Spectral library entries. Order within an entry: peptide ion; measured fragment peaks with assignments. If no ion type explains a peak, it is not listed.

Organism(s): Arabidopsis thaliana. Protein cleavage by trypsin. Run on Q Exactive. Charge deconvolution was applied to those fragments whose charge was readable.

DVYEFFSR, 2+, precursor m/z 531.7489
120.081 36 imm. F
136.075 396 imm. Y
175.118 23 y1
187.107 596 a2
215.102 162 b2
262.150 26 y2
265.117 116 internal YE-CO
293.112 99 internal YE
392.191 23 y3-NH3
409.217 71 y3
556.286 516 y4
667.318 34 y5-H2O
685.326 480 y5
848.392 999 y6
Assignment confidence: 99%

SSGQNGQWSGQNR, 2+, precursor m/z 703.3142
175.072 196 b2
474.242 306 y4
514.188 200 b6-NH3
561.275 954 y5
747.355 738 y6
875.409 157 y7
932.437 999 y8
1046.474 290 y9
Assignment confidence: 99%